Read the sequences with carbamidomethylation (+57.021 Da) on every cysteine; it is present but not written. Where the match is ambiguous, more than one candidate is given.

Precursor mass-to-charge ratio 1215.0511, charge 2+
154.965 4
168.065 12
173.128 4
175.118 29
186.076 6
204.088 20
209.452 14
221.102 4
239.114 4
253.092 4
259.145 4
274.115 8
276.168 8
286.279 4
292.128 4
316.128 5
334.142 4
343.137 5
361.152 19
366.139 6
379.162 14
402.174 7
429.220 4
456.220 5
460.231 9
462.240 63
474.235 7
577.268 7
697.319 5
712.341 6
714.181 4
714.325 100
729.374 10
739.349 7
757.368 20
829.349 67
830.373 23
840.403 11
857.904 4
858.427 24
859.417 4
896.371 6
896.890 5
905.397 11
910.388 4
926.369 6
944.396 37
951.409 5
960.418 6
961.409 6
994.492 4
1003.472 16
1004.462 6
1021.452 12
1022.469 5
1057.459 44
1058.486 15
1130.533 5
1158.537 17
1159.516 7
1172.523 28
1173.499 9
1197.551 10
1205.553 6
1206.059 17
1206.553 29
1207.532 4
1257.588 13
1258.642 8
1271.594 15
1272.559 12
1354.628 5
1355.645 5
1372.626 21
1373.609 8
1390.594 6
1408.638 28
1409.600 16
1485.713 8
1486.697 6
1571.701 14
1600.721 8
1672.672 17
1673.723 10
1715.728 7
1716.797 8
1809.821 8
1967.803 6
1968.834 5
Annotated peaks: [(175.118, "y1 +R"), (276.168, "y2 +T"), (462.240, "y3 +W"), (577.268, "y4 +D"), (714.325, "y5 +H"), (829.349, "y6 +D"), (944.396, "y7 +N(+0.98)"), (1057.459, "y8 +I"), (1408.638, "y11 +HVD"), (1571.701, "y12 +Y"), (1809.821, "y14 +HT"), (905.397, "y14++"), (292.128, "b3 +GSF"), (379.162, "b4 +S"), (757.368, "b7 +IQH"), (858.427, "b8 +T"), (1158.537, "b10 +YH"), (1257.588, "b11 +V"), (1372.626, "b12 +D"), (1485.713, "b13 +I"), (1600.721, "b14 +N(+0.98)"), (697.319, "y5-NH3"), (926.369, "y7-H2O"), (1390.594, "y11-H2O"), (896.890, "y14-NH3++"), (960.418, "y15-H2O++"), (274.115, "b3-H2O"), (361.152, "b4-H2O"), (474.235, "b5-H2O"), (739.349, "b7-H2O"), (840.403, "b8-H2O"), (1003.472, "b9-H2O"), (1004.462, "b9-NH3"), (1354.628, "b12-H2O"), (1130.533, "a10"), (1206.059, "precursor-H2O++"), (1206.553, "precursor-NH3++"), (221.102, "HT-H2O internal"), (239.114, "HT internal"), (253.092, "DH internal"), (402.174, "HTY internal")]
Proposed peptide: GSFSIQHTYHVDIN(+0.98)DHDWTR
Estimated confidence: 99%
Molecular formula: C107H149N31O35
Error: +1.8 ppm
Share of listed intensity explained: 64%
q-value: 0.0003
Protein match: Semenogelin-2 (SEMG2, Q02383)
Protein positions: 61-80
Residues the ladder does not order: G1-F3, I5-Q6

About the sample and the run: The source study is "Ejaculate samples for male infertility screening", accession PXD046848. The sample analysed here came from Homo sapiens. Recorded for this sample: material: seminal plasma; clinical group: healthy normozoospermic fertile. Cleavage enzyme: trypsin. Instrument of acquisition: Q Exactive HF.